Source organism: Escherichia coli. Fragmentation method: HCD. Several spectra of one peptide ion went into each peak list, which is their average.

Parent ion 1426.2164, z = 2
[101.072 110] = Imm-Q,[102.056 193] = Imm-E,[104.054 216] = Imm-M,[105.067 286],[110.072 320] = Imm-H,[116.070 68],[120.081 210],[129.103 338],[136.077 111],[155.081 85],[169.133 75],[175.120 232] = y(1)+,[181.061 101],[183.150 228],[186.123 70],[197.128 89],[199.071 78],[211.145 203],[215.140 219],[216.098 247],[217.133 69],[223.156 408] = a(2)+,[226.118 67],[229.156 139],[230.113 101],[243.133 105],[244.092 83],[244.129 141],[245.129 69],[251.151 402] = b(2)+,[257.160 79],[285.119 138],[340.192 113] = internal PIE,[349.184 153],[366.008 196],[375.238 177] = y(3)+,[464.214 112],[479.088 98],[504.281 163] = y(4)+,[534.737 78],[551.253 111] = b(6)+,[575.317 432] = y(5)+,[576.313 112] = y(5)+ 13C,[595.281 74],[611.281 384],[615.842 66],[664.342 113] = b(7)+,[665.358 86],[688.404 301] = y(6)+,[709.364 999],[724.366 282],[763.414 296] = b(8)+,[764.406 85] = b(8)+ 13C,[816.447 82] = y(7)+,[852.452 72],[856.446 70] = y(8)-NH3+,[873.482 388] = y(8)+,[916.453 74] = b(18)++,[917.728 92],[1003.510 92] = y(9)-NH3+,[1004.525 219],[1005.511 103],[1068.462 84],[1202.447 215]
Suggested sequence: HIAGGDLVKPIEVDGSNEM(ox)GQLAESLR
Confidence: fairly confident
Other contenders: HIAGGDLVKP(ox)IEVDGSNEMGQLAESLR (doubtful)
PTMs: oxidation on M19 | Calculated monoisotopic mass: 2850.4182 Da | Share of listed intensity explained: 40% | Bonds covered: 12 of 26 | Protein: Methyl-accepting chemotaxis protein I (tsr, P02942) | Position in protein: 231-257 | Organism: Escherichia coli | Order not fixed by the main ion series: H1-I2, A3-D6, K9-E18, S25-L26